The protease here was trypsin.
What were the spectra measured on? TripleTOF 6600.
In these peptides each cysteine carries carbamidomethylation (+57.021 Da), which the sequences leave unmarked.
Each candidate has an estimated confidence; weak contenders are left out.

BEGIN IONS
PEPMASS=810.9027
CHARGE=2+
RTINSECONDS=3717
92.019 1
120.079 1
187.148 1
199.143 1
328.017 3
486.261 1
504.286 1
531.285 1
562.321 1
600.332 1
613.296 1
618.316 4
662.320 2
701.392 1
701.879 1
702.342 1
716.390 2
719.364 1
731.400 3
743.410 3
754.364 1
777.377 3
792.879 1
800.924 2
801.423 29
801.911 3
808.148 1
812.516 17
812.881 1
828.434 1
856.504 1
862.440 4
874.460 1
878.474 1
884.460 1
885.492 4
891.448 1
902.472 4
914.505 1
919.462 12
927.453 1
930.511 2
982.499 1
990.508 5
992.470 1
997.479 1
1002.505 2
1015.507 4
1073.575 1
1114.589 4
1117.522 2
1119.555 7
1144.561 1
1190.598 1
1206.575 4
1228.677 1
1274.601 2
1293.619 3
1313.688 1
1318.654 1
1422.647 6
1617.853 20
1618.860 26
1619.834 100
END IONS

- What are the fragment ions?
  531.285 is y(4); 618.316 is y(5); 731.400 is y(6); 862.440 is y(7); 919.462 is y(8); 990.508 is y(9); 1119.555 is y(10); 1206.575 is y(11); 1293.619 is y(12); 1422.647 is y(13); 199.143 is b(2)

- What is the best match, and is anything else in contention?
    VVESSEAGMLSQVER [0.99]

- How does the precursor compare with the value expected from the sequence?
  Calculated m/z 810.8985 implies an error of +5.2 ppm.

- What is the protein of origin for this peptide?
  ABC-type glycine betaine transport system substrate-binding domain-containing protein (PS683_05488, A0A5E6RH68), residues 175 to 189; number of other genes with the same peptide: 11.

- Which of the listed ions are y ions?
  y4, y5, y6, y7, y8, y9, y10, y11, y12 and y13.

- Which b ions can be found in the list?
  b2.